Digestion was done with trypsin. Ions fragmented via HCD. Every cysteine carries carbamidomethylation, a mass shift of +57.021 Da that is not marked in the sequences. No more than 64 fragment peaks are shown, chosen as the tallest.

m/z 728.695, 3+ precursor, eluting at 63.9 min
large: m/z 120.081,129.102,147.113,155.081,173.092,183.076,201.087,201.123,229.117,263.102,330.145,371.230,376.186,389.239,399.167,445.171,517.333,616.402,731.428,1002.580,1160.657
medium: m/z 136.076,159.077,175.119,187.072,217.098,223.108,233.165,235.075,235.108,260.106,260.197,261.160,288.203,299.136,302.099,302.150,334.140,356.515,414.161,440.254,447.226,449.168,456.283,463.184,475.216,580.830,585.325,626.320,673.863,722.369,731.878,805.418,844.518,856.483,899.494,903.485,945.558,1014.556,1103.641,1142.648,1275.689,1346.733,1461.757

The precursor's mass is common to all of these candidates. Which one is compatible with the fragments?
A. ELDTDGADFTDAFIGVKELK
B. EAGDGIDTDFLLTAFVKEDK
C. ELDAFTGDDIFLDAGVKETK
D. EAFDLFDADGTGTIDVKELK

D, peptide EAFDLFDADGTGTIDVKELK. b and y ions that find a matching peak: 5 for A, 2 for B, 1 for C and 18 for D.

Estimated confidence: 99%
What each peak is: 120.081 (immonium F), 263.102 (FD internal), 445.171 (b4-H2O), 129.102 (y1-H2O), 1002.580 (y9), 173.092 (a2), 201.123 (DL-CO internal), 330.145 (b3-H2O), 376.186 (FDL internal), 616.402 (y5), 371.230 (y3-H2O), 517.333 (y4), 731.428 (y6), 201.087 (b2), 147.113 (y1), 389.239 (y3), 1160.657 (y11), 183.076 (b2-H2O), 229.117 (DL internal), 945.558 (y8), 159.077 (GT internal), 334.140 (AFD internal), 1275.689 (y12), 235.108 (FD-CO internal), 1103.641 (y10), 844.518 (y7), 673.863 (y13(2+)), 1346.733 (y13), 187.072 (DA internal), 260.197 (y2), 449.168 (FDAD internal), 1461.757 (y14), 463.184 (b4), 580.830 (y11(2+)), 447.226 (AFDL internal), 302.099 (DAD internal), 456.283 (IDVK internal), 233.165 (LF-CO internal), 1142.648 (y11-H2O), 722.369 (y14-H2O(2+)), 261.160 (LF internal)